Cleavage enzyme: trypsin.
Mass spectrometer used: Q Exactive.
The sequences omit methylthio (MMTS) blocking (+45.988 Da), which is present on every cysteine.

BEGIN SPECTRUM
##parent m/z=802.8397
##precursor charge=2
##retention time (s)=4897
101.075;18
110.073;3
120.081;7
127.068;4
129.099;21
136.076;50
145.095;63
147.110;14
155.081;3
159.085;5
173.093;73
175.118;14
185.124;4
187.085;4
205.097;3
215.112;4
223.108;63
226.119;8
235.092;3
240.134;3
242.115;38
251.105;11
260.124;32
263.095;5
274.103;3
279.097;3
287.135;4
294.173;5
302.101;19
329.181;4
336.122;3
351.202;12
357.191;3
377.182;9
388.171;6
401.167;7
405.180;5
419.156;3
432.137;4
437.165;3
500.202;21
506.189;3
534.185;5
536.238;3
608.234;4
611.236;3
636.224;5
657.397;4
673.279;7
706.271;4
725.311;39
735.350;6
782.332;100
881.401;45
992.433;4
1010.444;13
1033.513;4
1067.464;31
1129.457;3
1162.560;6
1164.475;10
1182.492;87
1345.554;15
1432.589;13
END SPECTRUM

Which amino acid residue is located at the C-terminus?
Lysine, symbol K.

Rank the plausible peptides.
TASYN[+0.9840]GEVGPQCGFK
Probability correct: 99%
Other possibilities: nothing close

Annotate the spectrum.
* 120.081 = Imm-F
* 136.076 = Imm-Y
* 145.095 = a2
* 155.081 = b2-H2O
* 173.093 = b2
* 205.097 = internal GF
* 223.108 = internal SY-CO
* 226.119 = internal PQ
* 242.115 = b3-H2O
* 251.105 = internal SY
* 260.124 = b3
* 279.097 = internal YN[+0.9840]
* 302.101 = internal N[+0.9840]GE
* 351.202 = y3
* 401.167 = internal N[+0.9840]GEV
* 405.180 = b4-H2O
* 432.137 = internal GPQC
* 437.165 = internal ASYN[+0.9840]
* 500.202 = y4
* 611.236 = y5-NH3
* 673.279 = y12^2
* 706.271 = b7-H2O
* 725.311 = y6
* 782.332 = y7
* 881.401 = y8
* 992.433 = y9-H2O
* 1010.444 = y9
* 1067.464 = y10
* 1164.475 = y11-H2O
* 1182.492 = y11
* 1345.554 = y12
* 1432.589 = y13